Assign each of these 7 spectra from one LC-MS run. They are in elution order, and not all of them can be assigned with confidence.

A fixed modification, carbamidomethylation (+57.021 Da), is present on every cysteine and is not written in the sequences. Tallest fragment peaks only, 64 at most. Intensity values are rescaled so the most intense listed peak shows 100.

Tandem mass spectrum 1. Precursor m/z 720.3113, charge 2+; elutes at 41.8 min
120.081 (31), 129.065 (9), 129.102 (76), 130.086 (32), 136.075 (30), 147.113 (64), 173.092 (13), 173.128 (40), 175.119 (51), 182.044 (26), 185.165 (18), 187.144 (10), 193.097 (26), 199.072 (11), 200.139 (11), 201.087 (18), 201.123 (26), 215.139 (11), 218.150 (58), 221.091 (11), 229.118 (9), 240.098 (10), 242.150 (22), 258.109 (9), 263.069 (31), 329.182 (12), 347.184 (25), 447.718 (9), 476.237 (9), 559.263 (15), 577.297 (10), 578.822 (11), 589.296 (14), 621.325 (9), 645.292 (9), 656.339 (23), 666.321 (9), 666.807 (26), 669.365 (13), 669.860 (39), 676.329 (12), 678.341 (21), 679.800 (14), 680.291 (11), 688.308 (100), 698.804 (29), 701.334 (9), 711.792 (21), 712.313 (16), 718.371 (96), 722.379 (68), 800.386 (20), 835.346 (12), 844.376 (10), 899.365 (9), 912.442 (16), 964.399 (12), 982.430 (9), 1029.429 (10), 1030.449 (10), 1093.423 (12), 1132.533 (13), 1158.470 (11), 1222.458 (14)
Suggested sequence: [+43.0058]-FRPDM[+15.9949]EEEEAK (85%)
Calculated mass: 1438.6035 Da
Matched intensity: 38%
Backbone bonds with an ion: 7 of 10
Fragment annotation:
120.081 31 Imm-F
129.065 9 n/a
129.102 76 y(1)-H2O
130.086 32 y(1)-NH3
136.075 30 n/a
147.113 64 y(1)
173.092 13 n/a
173.128 40 n/a
175.119 51 n/a
182.044 26 n/a
185.165 18 n/a
187.144 10 n/a
193.097 26 n/a
199.072 11 n/a
200.139 11 y(2)-H2O
201.087 18 n/a
201.123 26 y(2)-NH3
215.139 11 n/a
218.150 58 y(2)
221.091 11 n/a
229.118 9 n/a
240.098 10 n/a
242.150 22 n/a
258.109 9 n/a
263.069 31 n/a
329.182 12 y(3)-H2O
347.184 25 b(2)
447.718 9 n/a
476.237 9 y(4)
559.263 15 b(4)
577.297 10 n/a
578.822 11 n/a
589.296 14 n/a
621.325 9 n/a
645.292 9 n/a
656.339 23 n/a
666.321 9 n/a
666.807 26 n/a
669.365 13 n/a
669.860 39 n/a
676.329 12 n/a
678.341 21 n/a
679.800 14 n/a
680.291 11 n/a
688.308 100 prec-CH4SO++
698.804 29 n/a
701.334 9 n/a
711.792 21 prec-NH3++
712.313 16 n/a
718.371 96 n/a
722.379 68 n/a
800.386 20 n/a
835.346 12 b(6)
844.376 10 n/a
899.365 9 n/a
912.442 16 n/a
964.399 12 b(7)
982.430 9 n/a
1029.429 10 b(8)-CH4SO
1030.449 10 n/a
1093.423 12 b(8)
1132.533 13 n/a
1158.470 11 b(9)-CH4SO
1222.458 14 b(9)

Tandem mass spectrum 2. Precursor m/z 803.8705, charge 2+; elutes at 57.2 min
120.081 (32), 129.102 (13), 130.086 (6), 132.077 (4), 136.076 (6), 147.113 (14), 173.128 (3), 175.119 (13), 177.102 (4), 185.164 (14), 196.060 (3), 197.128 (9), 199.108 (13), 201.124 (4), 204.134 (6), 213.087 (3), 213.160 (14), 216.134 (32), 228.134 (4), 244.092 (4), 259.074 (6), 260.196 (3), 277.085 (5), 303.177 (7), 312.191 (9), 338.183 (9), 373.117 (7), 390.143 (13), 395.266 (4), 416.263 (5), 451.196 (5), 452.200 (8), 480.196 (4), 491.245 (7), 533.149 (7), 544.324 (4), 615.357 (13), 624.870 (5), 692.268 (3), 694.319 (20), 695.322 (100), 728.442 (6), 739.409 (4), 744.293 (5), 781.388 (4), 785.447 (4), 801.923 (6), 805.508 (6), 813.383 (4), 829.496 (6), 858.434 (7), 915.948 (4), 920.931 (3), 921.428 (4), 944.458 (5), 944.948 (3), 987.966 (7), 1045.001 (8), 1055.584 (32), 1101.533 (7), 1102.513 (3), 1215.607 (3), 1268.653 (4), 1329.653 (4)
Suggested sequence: EM[+15.9949]NCPETIAQIQR via the M+1 peak (99%)
Calculated mass: 1604.7287 Da
Matched intensity: 21%
Backbone bonds with an ion: 10 of 12
Fragment annotation:
120.081 32 n/a
129.102 13 n/a
130.086 6 n/a
132.077 4 n/a
136.076 6 n/a
147.113 14 n/a
173.128 3 n/a
175.119 13 y(1)
177.102 4 n/a
185.164 14 n/a
196.060 3 n/a
197.128 9 n/a
199.108 13 n/a
201.124 4 n/a
204.134 6 n/a
213.087 3 b(2)-CH4SO
213.160 14 n/a
216.134 32 n/a
228.134 4 n/a
244.092 4 n/a
259.074 6 b(2)-H2O
260.196 3 n/a
277.085 5 b(2)
303.177 7 y(2)
312.191 9 n/a
338.183 9 n/a
373.117 7 b(3)-H2O
390.143 13 n/a
395.266 4 n/a
416.263 5 y(3)
451.196 5 n/a
452.200 8 n/a
480.196 4 n/a
491.245 7 n/a
533.149 7 b(4)-H2O
544.324 4 y(4)
615.357 13 y(5)
624.870 5 n/a
692.268 3 n/a
694.319 20 n/a
695.322 100 n/a
728.442 6 y(6)
739.409 4 n/a
744.293 5 n/a
781.388 4 n/a
785.447 4 n/a
801.923 6 n/a
805.508 6 n/a
813.383 4 n/a
829.496 6 y(7)
858.434 7 n/a
915.948 4 n/a
920.931 3 n/a
921.428 4 n/a
944.458 5 n/a
944.948 3 n/a
987.966 7 n/a
1045.001 8 n/a
1055.584 32 y(9)
1101.533 7 n/a
1102.513 3 n/a
1215.607 3 y(10)
1268.653 4 n/a
1329.653 4 y(11)

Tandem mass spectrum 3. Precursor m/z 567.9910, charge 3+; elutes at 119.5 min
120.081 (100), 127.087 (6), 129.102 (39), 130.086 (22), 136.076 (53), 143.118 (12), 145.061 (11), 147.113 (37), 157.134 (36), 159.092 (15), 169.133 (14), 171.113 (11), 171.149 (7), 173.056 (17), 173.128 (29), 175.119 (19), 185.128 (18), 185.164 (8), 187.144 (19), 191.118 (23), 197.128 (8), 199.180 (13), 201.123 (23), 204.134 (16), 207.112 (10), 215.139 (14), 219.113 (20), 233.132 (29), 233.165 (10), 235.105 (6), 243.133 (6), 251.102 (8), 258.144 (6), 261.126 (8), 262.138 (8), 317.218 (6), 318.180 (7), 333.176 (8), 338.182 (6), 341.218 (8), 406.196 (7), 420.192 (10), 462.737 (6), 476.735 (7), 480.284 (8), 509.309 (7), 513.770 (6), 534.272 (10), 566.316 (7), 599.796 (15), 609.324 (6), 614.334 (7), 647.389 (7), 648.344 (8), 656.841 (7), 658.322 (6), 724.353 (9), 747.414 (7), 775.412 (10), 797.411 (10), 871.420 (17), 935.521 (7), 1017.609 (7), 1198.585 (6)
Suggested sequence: ALEEAAVTGVLSLSGRK via the M+1 peak (50%)
Fragment annotation:
120.081 100 n/a
127.087 6 n/a
129.102 39 y(1)-H2O
130.086 22 y(1)-NH3
136.076 53 n/a
143.118 12 n/a
145.061 11 n/a
147.113 37 y(1)
157.134 36 a(2)
159.092 15 n/a
169.133 14 n/a
171.113 11 n/a
171.149 7 n/a
173.056 17 n/a
173.128 29 n/a
175.119 19 n/a
185.128 18 b(2)
185.164 8 n/a
187.144 19 n/a
191.118 23 n/a
197.128 8 n/a
199.180 13 n/a
201.123 23 n/a
204.134 16 n/a
207.112 10 n/a
215.139 14 n/a
219.113 20 n/a
233.132 29 n/a
233.165 10 n/a
235.105 6 n/a
243.133 6 n/a
251.102 8 n/a
258.144 6 n/a
261.126 8 n/a
262.138 8 n/a
317.218 6 n/a
318.180 7 n/a
333.176 8 n/a
338.182 6 n/a
341.218 8 n/a
406.196 7 n/a
420.192 10 n/a
462.737 6 n/a
476.735 7 n/a
480.284 8 n/a
509.309 7 y(10)++
513.770 6 n/a
534.272 10 n/a
566.316 7 n/a
599.796 15 n/a
609.324 6 n/a
614.334 7 n/a
647.389 7 y(6)
648.344 8 n/a
656.841 7 n/a
658.322 6 n/a
724.353 9 n/a
747.414 7 n/a
775.412 10 n/a
797.411 10 n/a
871.420 17 n/a
935.521 7 n/a
1017.609 7 y(10)
1198.585 6 n/a

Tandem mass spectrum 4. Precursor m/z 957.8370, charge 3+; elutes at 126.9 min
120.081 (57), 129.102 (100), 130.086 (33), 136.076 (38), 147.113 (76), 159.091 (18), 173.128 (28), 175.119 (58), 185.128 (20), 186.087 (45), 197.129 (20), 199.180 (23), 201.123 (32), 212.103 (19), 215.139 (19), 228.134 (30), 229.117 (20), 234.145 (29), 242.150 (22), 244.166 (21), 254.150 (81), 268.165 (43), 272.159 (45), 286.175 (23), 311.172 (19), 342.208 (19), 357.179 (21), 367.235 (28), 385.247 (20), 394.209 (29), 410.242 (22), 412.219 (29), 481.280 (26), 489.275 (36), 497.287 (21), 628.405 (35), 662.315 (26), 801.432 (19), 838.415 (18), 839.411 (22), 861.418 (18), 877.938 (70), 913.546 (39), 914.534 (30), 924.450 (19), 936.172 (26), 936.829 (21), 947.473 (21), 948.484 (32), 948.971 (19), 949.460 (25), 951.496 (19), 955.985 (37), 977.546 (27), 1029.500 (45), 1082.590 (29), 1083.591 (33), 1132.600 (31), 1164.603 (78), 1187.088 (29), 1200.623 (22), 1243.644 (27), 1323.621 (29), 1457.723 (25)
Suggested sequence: ASLLSAPPCRDIVIEM[+15.9949]EDTKPLLASK via the M+1 peak (60%)
Fragment annotation:
120.081 57 n/a
129.102 100 y(1)-H2O
130.086 33 y(1)-NH3
136.076 38 n/a
147.113 76 y(1)
159.091 18 n/a
173.128 28 n/a
175.119 58 n/a
185.128 20 n/a
186.087 45 n/a
197.129 20 n/a
199.180 23 n/a
201.123 32 y(4)-NH3++
212.103 19 n/a
215.139 19 n/a
228.134 30 n/a
229.117 20 n/a
234.145 29 y(2)
242.150 22 n/a
244.166 21 a(3)
254.150 81 b(3)-H2O
268.165 43 n/a
272.159 45 b(3)
286.175 23 n/a
311.172 19 n/a
342.208 19 n/a
357.179 21 n/a
367.235 28 b(4)-H2O
385.247 20 b(4)
394.209 29 n/a
410.242 22 n/a
412.219 29 n/a
481.280 26 n/a
489.275 36 n/a
497.287 21 n/a
628.405 35 y(6)
662.315 26 n/a
801.432 19 n/a
838.415 18 n/a
839.411 22 n/a
861.418 18 n/a
877.938 70 n/a
913.546 39 n/a
914.534 30 n/a
924.450 19 n/a
936.172 26 prec-CH4SO+++
936.829 21 n/a
947.473 21 n/a
948.484 32 n/a
948.971 19 n/a
949.460 25 n/a
951.496 19 prec-H2O+++
955.985 37 n/a
977.546 27 n/a
1029.500 45 n/a
1082.590 29 n/a
1083.591 33 y(10)-H2O
1132.600 31 y(20)-CH4SO++
1164.603 78 y(20)++
1187.088 29 n/a
1200.623 22 n/a
1243.644 27 y(22)++
1323.621 29 n/a
1457.723 25 n/a

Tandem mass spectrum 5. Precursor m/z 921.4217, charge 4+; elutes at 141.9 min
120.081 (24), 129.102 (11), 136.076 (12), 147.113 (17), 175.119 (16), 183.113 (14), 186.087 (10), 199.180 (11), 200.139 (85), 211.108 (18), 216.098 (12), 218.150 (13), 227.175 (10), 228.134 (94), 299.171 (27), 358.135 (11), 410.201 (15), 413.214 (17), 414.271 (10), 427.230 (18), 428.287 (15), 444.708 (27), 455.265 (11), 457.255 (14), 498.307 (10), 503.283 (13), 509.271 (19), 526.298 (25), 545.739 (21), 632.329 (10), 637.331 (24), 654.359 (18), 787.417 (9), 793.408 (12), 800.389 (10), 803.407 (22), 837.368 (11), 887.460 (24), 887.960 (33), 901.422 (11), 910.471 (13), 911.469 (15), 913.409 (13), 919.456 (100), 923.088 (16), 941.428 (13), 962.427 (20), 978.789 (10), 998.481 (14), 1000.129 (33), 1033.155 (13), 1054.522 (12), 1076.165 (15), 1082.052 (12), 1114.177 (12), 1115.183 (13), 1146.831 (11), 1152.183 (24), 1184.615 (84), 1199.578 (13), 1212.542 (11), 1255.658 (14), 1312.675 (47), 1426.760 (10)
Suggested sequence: NLNDQVLFIDQGNRPLFEDM[+15.9949]TDSDCRDNAPR via the M+1 peak (40%); NLN[+0.9840]DQVLFIDQGNRPLFEDM[+15.9949]TDSDCRDNAPR (20%); NLNDQVLFIDQGN[+0.9840]RPLFEDM[+15.9949]TDSDCRDNAPR (15%); NLNDQ[+0.9840]VLFIDQGNRPLFEDM[+15.9949]TDSDCRDNAPR (5%)
The 1 Da shift has two readings: isotope or deamidation.
Fragment annotation, taking the likeliest candidate:
120.081 24 Imm-F
129.102 11 n/a
136.076 12 n/a
147.113 17 n/a
175.119 16 y(1)
183.113 14 n/a
186.087 10 n/a
199.180 11 n/a
200.139 85 a(2)
211.108 18 b(2)-NH3
216.098 12 n/a
218.150 13 n/a
227.175 10 n/a
228.134 94 b(2)
299.171 27 n/a
358.135 11 int. NDQ
410.201 15 n/a
413.214 17 n/a
414.271 10 n/a
427.230 18 n/a
428.287 15 n/a
444.708 27 y(7)++
455.265 11 n/a
457.255 14 y(4)
498.307 10 n/a
503.283 13 n/a
509.271 19 n/a
526.298 25 n/a
545.739 21 y(9)++
632.329 10 n/a
637.331 24 n/a
654.359 18 n/a
787.417 9 n/a
793.408 12 n/a
800.389 10 n/a
803.407 22 n/a
837.368 11 y(21)+++
887.460 24 n/a
887.960 33 n/a
901.422 11 n/a
910.471 13 b(16)-H2O++
911.469 15 n/a
913.409 13 y(23)+++
919.456 100 n/a
923.088 16 n/a
941.428 13 n/a
962.427 20 y(24)+++
978.789 10 n/a
998.481 14 n/a
1000.129 33 y(25)+++
1033.155 13 y(26)+++
1054.522 12 n/a
1076.165 15 n/a
1082.052 12 n/a
1114.177 12 y(28)+++
1115.183 13 n/a
1146.831 11 n/a
1152.183 24 y(29)+++
1184.615 84 n/a
1199.578 13 n/a
1212.542 11 n/a
1255.658 14 n/a
1312.675 47 n/a
1426.760 10 n/a

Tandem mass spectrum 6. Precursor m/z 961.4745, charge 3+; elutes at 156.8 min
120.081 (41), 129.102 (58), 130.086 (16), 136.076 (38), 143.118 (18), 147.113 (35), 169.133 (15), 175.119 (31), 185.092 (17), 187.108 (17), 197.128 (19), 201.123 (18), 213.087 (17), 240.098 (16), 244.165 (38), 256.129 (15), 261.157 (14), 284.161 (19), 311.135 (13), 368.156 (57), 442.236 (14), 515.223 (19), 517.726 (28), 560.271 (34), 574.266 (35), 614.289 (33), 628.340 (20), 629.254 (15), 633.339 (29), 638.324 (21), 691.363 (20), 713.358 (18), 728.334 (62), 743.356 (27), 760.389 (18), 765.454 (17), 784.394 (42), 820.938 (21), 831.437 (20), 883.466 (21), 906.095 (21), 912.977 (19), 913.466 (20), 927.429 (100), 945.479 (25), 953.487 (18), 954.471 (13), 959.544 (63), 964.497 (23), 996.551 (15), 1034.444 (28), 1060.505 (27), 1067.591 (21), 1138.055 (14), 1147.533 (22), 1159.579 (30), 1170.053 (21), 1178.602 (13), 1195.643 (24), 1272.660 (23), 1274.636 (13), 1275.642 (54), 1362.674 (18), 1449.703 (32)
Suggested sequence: TPGESSAISM[+15.9949]GIVSVSSPDVSSVSELTNK via the M+1 peak (90%)
Calculated mass: 2880.3910 Da
Matched intensity: 23%
Backbone bonds with an ion: 11 of 28
Fragment annotation:
120.081 41 n/a
129.102 58 y(1)-H2O
130.086 16 y(1)-NH3
136.076 38 n/a
143.118 18 n/a
147.113 35 y(1)
169.133 15 n/a
175.119 31 n/a
185.092 17 n/a
187.108 17 n/a
197.128 19 n/a
201.123 18 n/a
213.087 17 n/a
240.098 16 n/a
244.165 38 n/a
256.129 15 b(3)
261.157 14 y(2)
284.161 19 n/a
311.135 13 n/a
368.156 57 n/a
442.236 14 n/a
515.223 19 n/a
517.726 28 n/a
560.271 34 n/a
574.266 35 n/a
614.289 33 n/a
628.340 20 n/a
629.254 15 n/a
633.339 29 n/a
638.324 21 y(12)++
691.363 20 y(6)
713.358 18 n/a
728.334 62 n/a
743.356 27 b(8)
760.389 18 n/a
765.454 17 n/a
784.394 42 n/a
820.938 21 n/a
831.437 20 n/a
883.466 21 n/a
906.095 21 n/a
912.977 19 n/a
913.466 20 n/a
927.429 100 n/a
945.479 25 n/a
953.487 18 n/a
954.471 13 n/a
959.544 63 n/a
964.497 23 y(9)
996.551 15 n/a
1034.444 28 b(11)
1060.505 27 n/a
1067.591 21 n/a
1138.055 14 n/a
1147.533 22 b(12)
1159.579 30 n/a
1170.053 21 n/a
1178.602 13 n/a
1195.643 24 n/a
1272.660 23 n/a
1274.636 13 n/a
1275.642 54 y(12)
1362.674 18 y(13)
1449.703 32 y(14)

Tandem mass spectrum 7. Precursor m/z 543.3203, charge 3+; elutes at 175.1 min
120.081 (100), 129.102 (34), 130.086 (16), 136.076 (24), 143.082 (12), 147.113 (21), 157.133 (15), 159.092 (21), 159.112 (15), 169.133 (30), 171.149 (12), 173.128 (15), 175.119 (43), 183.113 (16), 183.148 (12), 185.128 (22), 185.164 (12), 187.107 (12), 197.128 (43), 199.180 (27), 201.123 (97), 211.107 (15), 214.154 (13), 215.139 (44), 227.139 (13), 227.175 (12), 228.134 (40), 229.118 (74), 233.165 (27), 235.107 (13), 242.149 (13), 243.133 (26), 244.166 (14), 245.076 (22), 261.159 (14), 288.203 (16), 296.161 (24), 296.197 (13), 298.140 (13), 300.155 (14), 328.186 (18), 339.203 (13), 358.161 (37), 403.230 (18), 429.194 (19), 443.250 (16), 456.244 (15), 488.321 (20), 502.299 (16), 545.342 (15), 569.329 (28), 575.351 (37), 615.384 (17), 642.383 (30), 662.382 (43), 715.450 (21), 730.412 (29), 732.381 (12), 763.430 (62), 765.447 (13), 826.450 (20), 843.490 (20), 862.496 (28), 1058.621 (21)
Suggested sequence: DLVQLPVVTSSTIVR via the M+1 peak (99%)
Calculated mass: 1625.9352 Da
Matched intensity: 34%
Backbone bonds with an ion: 10 of 14
Fragment annotation:
120.081 100 n/a
129.102 34 n/a
130.086 16 n/a
136.076 24 n/a
143.082 12 n/a
147.113 21 n/a
157.133 15 n/a
159.092 21 n/a
159.112 15 n/a
169.133 30 n/a
171.149 12 n/a
173.128 15 n/a
175.119 43 y(1)
183.113 16 n/a
183.148 12 n/a
185.128 22 n/a
185.164 12 n/a
187.107 12 n/a
197.128 43 n/a
199.180 27 n/a
201.123 97 a(2)
211.107 15 b(2)-H2O
214.154 13 n/a
215.139 44 n/a
227.139 13 n/a
227.175 12 n/a
228.134 40 n/a
229.118 74 b(2)
233.165 27 n/a
235.107 13 n/a
242.149 13 n/a
243.133 26 n/a
244.166 14 n/a
245.076 22 n/a
261.159 14 n/a
288.203 16 n/a
296.161 24 n/a
296.197 13 int. PVV
298.140 13 n/a
300.155 14 n/a
328.186 18 b(3)
339.203 13 int. QLP
358.161 37 n/a
403.230 18 n/a
429.194 19 n/a
443.250 16 n/a
456.244 15 b(4)
488.321 20 y(4)
502.299 16 n/a
545.342 15 n/a
569.329 28 b(5)
575.351 37 y(5)
615.384 17 n/a
642.383 30 n/a
662.382 43 y(6)
715.450 21 n/a
730.412 29 n/a
732.381 12 n/a
763.430 62 y(7)
765.447 13 b(7)
826.450 20 n/a
843.490 20 n/a
862.496 28 y(8)
1058.621 21 y(10)

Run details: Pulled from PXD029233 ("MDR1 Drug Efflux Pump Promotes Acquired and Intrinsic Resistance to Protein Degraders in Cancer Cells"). This one is from Homo sapiens. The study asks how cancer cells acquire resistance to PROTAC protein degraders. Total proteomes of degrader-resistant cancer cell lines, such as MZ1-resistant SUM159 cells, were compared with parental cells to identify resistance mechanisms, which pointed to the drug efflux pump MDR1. Recorded for this sample: strain: SUM159; material: cancer cells; resistance: MZ1-resistant; extract: total proteome. The proteins underwent trypsin digestion. Acquired with HCD fragmentation.